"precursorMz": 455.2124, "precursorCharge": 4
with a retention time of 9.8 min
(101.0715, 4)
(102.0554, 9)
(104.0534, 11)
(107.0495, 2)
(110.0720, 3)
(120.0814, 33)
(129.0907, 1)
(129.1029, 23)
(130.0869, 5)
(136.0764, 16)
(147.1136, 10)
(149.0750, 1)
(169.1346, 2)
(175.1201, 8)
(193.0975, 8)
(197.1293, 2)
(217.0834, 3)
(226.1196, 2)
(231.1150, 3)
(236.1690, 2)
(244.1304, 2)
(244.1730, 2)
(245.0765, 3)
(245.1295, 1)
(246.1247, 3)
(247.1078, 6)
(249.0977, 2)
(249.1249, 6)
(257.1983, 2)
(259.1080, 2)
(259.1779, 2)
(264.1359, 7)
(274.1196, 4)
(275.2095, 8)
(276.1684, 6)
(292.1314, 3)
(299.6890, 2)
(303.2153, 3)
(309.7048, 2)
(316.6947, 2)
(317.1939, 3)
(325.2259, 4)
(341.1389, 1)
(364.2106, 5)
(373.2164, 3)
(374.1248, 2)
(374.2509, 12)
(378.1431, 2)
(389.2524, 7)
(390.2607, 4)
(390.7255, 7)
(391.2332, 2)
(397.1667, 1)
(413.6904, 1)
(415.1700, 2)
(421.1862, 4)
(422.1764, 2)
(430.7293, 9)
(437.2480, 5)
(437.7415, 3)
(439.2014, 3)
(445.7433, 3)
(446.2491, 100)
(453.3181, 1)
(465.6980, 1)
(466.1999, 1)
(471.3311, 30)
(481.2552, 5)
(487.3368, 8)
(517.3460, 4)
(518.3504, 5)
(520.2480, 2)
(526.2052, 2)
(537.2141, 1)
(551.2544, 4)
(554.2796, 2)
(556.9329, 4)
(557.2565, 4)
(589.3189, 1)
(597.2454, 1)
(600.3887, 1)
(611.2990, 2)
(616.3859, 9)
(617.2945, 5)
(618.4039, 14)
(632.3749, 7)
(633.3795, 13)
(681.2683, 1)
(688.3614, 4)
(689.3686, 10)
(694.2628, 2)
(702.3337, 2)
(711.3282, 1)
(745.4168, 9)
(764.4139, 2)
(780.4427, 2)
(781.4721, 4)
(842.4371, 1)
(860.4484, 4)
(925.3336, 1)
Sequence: MQHEAN[Ammonia-loss]YTDEELAKR 0.70
Neutral mass: 1816.820 Da
Peak labels:
- imm(Q), 101.0715
- imm(E), 102.0554
- imm(M), 104.0534
- imm(H), 110.0720
- imm(Y), 136.0764
- y1, 175.1201
- y4(2+), 244.1730
- y5-H2O(2+), 299.6890
- y2, 303.2153
- y6-H2O(2+), 364.2106
- y6(2+), 373.2164
- y3, 374.2509
- b3, 397.1667
- y7(2+), 430.7293
- y8(2+), 481.2552
- y4, 487.3368
- y13(3+), 520.2480
- b4, 526.2052
- y9-NH3(2+), 554.2796
- b5, 597.2454
- y10(2+), 611.2990
- y5, 616.3859
- b6, 694.2628
- y12-H2O(2+), 702.3337
- y12(2+), 711.3282
- y6, 745.4168
- y7-H2O, 842.4371
- y7, 860.4484

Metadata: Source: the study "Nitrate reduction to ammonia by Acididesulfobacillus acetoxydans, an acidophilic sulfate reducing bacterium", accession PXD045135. The origin of the sample is Acididesulfobacillus acetoxydans. Sample details: strain: DSM 29876; material: cells; medium: anoxic basal medium with glycerol and yeast extract; time: mid-exponential phase; treatment: nitrate as electron acceptor (20 mM nitrate). The enzyme used for digestion was trypsin. Mass spectrometer: Orbitrap Exploris 480. Fragmentation method: HCD.